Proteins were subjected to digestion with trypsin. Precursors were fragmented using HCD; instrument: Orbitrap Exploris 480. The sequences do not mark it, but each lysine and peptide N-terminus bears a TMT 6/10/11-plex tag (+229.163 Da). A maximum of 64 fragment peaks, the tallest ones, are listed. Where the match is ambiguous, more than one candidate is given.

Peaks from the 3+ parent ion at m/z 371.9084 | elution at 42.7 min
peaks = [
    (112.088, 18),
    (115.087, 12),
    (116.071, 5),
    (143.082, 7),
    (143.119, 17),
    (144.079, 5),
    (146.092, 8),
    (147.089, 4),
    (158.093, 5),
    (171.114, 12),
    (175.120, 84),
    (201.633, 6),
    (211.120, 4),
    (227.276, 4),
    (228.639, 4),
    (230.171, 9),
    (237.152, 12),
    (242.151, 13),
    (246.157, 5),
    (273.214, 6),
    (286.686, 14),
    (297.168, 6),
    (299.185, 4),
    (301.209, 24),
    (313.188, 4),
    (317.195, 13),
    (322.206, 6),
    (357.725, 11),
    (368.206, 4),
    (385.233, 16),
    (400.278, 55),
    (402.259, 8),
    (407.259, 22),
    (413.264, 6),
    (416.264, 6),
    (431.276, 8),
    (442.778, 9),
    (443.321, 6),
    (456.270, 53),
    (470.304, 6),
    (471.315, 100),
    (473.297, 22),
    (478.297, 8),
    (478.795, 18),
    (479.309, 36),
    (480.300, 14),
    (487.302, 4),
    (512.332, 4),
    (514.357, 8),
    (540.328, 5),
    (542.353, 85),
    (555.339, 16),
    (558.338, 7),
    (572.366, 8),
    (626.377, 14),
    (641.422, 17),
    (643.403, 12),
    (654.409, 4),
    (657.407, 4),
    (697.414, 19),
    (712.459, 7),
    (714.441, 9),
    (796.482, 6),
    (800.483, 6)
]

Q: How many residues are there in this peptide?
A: Number of residues: 9.

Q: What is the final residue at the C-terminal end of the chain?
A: R = arginine.

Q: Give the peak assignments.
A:
mz,ion
175.120,y(1) +R
402.259,y(3) +AR
201.633,y(3)²⁺
473.297,y(4) +A
237.152,y(4)²⁺
572.366,y(5) +V
286.686,y(5)²⁺
643.403,y(6) +A
322.206,y(6)²⁺
714.441,y(7) +A
357.725,y(7)²⁺
407.259,y(8)²⁺ +V
301.209,b(1) +A
400.278,b(2) +V
471.315,b(3) +A
542.353,b(4) +A
641.422,b(5) +V
712.459,b(6) +A
470.304,b(8)²⁺ +AR
158.093,y(1)-NH3
385.233,y(3)-NH3
456.270,y(4)-NH3
228.639,y(4)-NH3²⁺
555.339,y(5)-NH3
626.377,y(6)-NH3
697.414,y(7)-NH3
796.482,y(8)-NH3
273.214,a(1)
443.321,a(3)
514.357,a(4)
115.087,AA-CO internal
143.082,AA internal
143.119,VA-CO internal
171.114,VA internal
242.151,VAA internal
299.185,AAR internal
313.188,AAVA internal
112.088,immonium R-NH3
230.171,cleaved tag

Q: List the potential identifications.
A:
- AVAAVAARR [99%]

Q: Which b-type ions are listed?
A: b1, b2, b3, b4, b5, b6 and b8.